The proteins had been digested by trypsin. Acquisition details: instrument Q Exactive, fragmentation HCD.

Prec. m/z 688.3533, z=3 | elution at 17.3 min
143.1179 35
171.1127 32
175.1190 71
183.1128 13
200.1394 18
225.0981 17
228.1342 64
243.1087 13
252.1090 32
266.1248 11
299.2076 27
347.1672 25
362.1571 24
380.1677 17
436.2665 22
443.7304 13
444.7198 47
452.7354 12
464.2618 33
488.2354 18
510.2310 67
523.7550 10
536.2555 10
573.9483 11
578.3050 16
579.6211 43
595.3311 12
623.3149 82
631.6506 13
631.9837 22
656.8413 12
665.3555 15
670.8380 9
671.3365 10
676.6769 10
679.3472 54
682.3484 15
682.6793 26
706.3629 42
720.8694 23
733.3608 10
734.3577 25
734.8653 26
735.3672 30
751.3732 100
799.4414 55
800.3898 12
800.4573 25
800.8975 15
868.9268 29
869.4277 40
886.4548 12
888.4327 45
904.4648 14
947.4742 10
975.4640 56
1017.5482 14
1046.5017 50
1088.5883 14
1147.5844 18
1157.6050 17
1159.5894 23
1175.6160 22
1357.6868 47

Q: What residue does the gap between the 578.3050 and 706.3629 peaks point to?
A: The spacing comes out at 128.0579. That corresponds to glutamine (Q), residue mass 128.0586.

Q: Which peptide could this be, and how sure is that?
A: GLGVHNQPTLASHQIYGDR 99%

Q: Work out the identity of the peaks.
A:
175.1190: y1
347.1672: y3
510.2310: y4
623.3149: y5
751.3732: y6
888.4327: y7
444.7198: y7²⁺
975.4640: y8
488.2354: y8²⁺
1046.5017: y9
523.7550: y9²⁺
1159.5894: y10
1357.6868: y12
679.3472: y12²⁺
800.3898: y14²⁺
868.9268: y15²⁺
631.6506: y17³⁺
171.1127: b2
228.1342: b3
464.2618: b5
578.3050: b6
706.3629: b7
904.4648: b9
452.7354: b9²⁺
1017.5482: b10
1088.5883: b11
1175.6160: b12
656.8413: b13²⁺
720.8694: b14²⁺
733.3608: y6-H2O
670.8380: y12-NH3²⁺
734.8653: y13-NH3²⁺
886.4548: b9-H2O
443.7304: b9-H2O²⁺
1157.6050: b12-H2O
143.1179: a2
200.1394: a3
436.2665: a5
682.3484: p-H2O³⁺
682.6793: p-NH3³⁺
225.0981: internal SH
243.1087: internal NQ
252.1090: internal HN
266.1248: internal HQ
380.1677: internal HNQ
631.9837: y17³⁺ iso1
671.3365: y12-NH3²⁺ iso1
735.3672: y13-NH3²⁺ iso1
800.8975: y14²⁺ iso1
869.4277: y15²⁺ iso1